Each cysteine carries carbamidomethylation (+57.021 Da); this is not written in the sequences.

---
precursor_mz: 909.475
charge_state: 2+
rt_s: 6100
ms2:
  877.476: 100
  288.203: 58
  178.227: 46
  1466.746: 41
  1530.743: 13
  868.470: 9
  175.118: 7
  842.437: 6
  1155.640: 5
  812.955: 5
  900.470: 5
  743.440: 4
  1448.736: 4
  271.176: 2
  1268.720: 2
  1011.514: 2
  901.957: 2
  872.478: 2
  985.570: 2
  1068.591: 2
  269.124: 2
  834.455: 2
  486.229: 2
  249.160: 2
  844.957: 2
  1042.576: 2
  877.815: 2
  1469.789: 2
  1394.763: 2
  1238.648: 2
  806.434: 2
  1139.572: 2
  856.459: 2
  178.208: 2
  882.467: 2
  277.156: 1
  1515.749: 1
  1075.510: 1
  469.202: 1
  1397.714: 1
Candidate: ERAEISM(ox)LEGAVLDIR
Estimated probability: 90%
Mods: oxidation on M7
Formula: C76H132N22O27S
Monoisotopic mass: 1816.9353 Da
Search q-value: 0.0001
Neutral mass: 1816.935 Da
Residues the ladder does not order: R2-E4, I5-M7, G10-D14
Peak assignments:
175.118	y1
288.203	y2
743.440	y7
872.478	y8
985.570	y9
844.957	y15++
486.229	b4
1075.510	b9
1530.743	b14
271.176	y2-NH3
1155.640	y11-CH4SO
1268.720	y12-CH4SO
812.955	y15-CH4SO++
269.124	b2-NH3
469.202	b4-NH3
882.467	b8-CH4SO
1011.514	b9-CH4SO
1139.572	b11-CH4SO
1397.714	b13-H2O
1466.746	b14-CH4SO
877.476	precursor-CH4SO++
900.470	precursor-H2O++

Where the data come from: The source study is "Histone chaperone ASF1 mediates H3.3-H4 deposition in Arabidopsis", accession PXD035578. Sampled organism(s): Arabidopsis thaliana. The study asks whether the Arabidopsis histone chaperone ASF1 works with the HIRA (H3.3) or CAF-1 (H3.1) deposition pathway. Immunoprecipitation-mass spectrometry of tagged ASF1A and ASF1B from inflorescences identified interacting proteins, alongside genetic, chromatin and transcriptomic analyses of asf1 mutants. Sample details: strain: Col-0; method: IP-MS, 140 min gradient, Orbitrap. Digestion was done with trypsin. Fragment ions were generated by HCD.